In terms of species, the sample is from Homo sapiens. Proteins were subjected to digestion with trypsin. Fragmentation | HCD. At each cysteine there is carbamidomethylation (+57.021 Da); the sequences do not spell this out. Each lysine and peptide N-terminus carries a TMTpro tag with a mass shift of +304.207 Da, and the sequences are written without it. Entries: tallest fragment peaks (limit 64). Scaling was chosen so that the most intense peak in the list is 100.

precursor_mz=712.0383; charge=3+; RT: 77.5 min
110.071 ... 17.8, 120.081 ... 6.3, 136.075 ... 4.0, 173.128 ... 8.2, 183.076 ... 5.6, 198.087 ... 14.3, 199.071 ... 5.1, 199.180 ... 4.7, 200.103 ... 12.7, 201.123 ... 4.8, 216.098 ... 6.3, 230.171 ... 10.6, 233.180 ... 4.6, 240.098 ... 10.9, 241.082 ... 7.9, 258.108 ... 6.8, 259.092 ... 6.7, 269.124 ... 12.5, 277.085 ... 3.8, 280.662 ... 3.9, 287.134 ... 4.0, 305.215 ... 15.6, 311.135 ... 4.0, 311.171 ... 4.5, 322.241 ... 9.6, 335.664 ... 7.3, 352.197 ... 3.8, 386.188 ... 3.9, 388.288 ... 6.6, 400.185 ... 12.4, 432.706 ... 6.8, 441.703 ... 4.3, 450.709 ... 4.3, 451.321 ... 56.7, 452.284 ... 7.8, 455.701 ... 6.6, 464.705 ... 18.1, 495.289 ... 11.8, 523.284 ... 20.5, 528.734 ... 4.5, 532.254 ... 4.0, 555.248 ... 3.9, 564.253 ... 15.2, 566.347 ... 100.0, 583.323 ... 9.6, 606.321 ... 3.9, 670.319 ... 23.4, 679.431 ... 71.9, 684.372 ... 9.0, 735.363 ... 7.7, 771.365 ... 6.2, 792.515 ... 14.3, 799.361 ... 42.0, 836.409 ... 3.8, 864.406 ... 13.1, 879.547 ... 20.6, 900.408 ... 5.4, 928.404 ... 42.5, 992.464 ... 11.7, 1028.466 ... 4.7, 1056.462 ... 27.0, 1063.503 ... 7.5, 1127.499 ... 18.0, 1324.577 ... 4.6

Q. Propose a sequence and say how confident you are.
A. W[+31.9898]M[+15.9949]EEQAQSLIDK
Certainty: 0.90

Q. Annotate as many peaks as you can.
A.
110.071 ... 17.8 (n/a), 120.081 ... 6.3 (n/a), 136.075 ... 4.0 (n/a), 173.128 ... 8.2 (internal SL-CO), 183.076 ... 5.6 (n/a), 198.087 ... 14.3 (internal QS-H2O), 199.071 ... 5.1 (n/a), 199.180 ... 4.7 (n/a), 200.103 ... 12.7 (internal QA), 201.123 ... 4.8 (internal SL), 216.098 ... 6.3 (internal QS), 230.171 ... 10.6 (n/a), 233.180 ... 4.6 (n/a), 240.098 ... 10.9 (internal EQ-H2O), 241.082 ... 7.9 (internal EE-H2O), 258.108 ... 6.8 (internal EQ), 259.092 ... 6.7 (internal EE), 269.124 ... 12.5 (internal AQS-H2O), 277.085 ... 3.8 (internal M[+15.9949]E), 280.662 ... 3.9 (n/a), 287.134 ... 4.0 (internal AQS), 305.215 ... 15.6 (cleaved tag), 311.135 ... 4.0 (n/a), 311.171 ... 4.5 (n/a), 322.241 ... 9.6 (n/a), 335.664 ... 7.3 (n/a), 352.197 ... 3.8 (n/a), 386.188 ... 3.9 (n/a), 388.288 ... 6.6 (n/a), 400.185 ... 12.4 (n/a), 432.706 ... 6.8 (n/a), 441.703 ... 4.3 (n/a), 450.709 ... 4.3 (n/a), 451.321 ... 56.7 (y1+), 452.284 ... 7.8 (n/a), 455.701 ... 6.6 (n/a), 464.705 ... 18.1 (n/a), 495.289 ... 11.8 (a1+), 523.284 ... 20.5 (b1+), 528.734 ... 4.5 (n/a), 532.254 ... 4.0 (n/a), 555.248 ... 3.9 (n/a), 564.253 ... 15.2 (n/a), 566.347 ... 100.0 (y2+), 583.323 ... 9.6 (n/a), 606.321 ... 3.9 (b2-CH4SO+), 670.319 ... 23.4 (b2+), 679.431 ... 71.9 (y3+), 684.372 ... 9.0 (n/a), 735.363 ... 7.7 (b3-CH4SO+), 771.365 ... 6.2 (a3+), 792.515 ... 14.3 (y4+), 799.361 ... 42.0 (b3+), 836.409 ... 3.8 (n/a), 864.406 ... 13.1 (b4-CH4SO+), 879.547 ... 20.6 (y5+), 900.408 ... 5.4 (a4+), 928.404 ... 42.5 (b4+), 992.464 ... 11.7 (b5-CH4SO+), 1028.466 ... 4.7 (a5+), 1056.462 ... 27.0 (b5+), 1063.503 ... 7.5 (b6-CH4SO+), 1127.499 ... 18.0 (b6+), 1324.577 ... 4.6 (b8-H2O+)

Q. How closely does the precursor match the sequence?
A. Calculated m/z: 712.0376; error: +1.0 ppm.

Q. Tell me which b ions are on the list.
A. b1, b2, b3, b4, b5 and b6.

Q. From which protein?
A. U1 small nuclear ribonucleoprotein C (SNRPC, P09234), residues 41 to 52.